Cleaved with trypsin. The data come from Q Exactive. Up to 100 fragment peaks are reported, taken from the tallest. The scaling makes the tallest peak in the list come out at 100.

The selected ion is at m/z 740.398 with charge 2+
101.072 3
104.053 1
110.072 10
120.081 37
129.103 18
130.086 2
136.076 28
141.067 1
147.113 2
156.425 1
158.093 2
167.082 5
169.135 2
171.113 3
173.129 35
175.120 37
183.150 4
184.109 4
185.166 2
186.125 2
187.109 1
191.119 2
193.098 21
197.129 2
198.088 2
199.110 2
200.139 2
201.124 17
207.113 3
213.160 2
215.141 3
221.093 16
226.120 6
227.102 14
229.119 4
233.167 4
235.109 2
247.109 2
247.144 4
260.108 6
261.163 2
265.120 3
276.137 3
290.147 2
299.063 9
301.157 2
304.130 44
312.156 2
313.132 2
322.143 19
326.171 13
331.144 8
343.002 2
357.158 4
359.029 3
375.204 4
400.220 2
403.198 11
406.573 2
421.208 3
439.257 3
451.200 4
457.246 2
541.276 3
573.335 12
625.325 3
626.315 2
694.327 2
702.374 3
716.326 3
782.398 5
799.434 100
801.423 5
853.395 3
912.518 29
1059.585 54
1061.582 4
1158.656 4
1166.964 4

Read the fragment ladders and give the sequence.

Precursor record: m/z 740.398 | charge 2+ | neutral mass 1478.781 Da.

Take water plus a proton (19.018) as the start and read the y series from the C-terminus:
y1 175.120: +156.102 = R
y2 290.147: +115.027 = D
y ion 573.335: +283.188 = an unread stretch
y ion 702.374: +129.039 = E
y ion 799.434: +97.060 = P
y ion 912.518: +113.084 = L/I
y ion 1059.585: +147.067 = F
y ion 1158.656: +99.071 = V
Last y ion to MH+: 321.13 = an unread stretch

The b ladder begins at 1.007 (a proton) and is read from the N-terminus:
b2 221.093: +220.086 = a gap (could be G + Y, in either order)
b3 322.143: +101.050 = T
b4 421.208: +99.065 = V

Partial sequence: [220.086 Da]TVFLPE[283.188 Da]DR. Each L may be isoleucine.

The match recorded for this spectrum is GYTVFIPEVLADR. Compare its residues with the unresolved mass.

The gap of 220.086 is GY, calculated 220.085.
The gap of 283.188 is VLA, calculated 283.190.
Calculated mass 1478.777 Da; observed 1478.781 Da.

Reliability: confident
Annotated peaks: 120.081: Imm-F, 136.076: Imm-Y, 158.093: y1-NH3+, 173.129: internal-TV-CO, 175.120: y1+, 185.166: internal-VL-CO, 193.098: a2+, 199.110: internal-PE-CO, 201.124: internal-TV, 213.160: internal-VL, 221.093: b2+, 227.102: internal-PE, 229.119: internal-EV, 233.167: internal-FI-CO, 247.109: internal-YT-H2O, 247.144: internal-VF, 261.163: internal-FI, 265.120: internal-YT, 290.147: y2+, 304.130: b3-H2O+, 322.143: b3+, 326.171: internal-PEV, 400.220: y7++, 403.198: b4-H2O+, 421.208: b4+, 439.257: internal-IPEV, 457.246: y4-NH3+, 573.335: y5+, 625.325: internal-PEVLAD, 702.374: y6+, 799.434: y7+, 912.518: y8+, 1059.585: y9+, 1158.656: y10+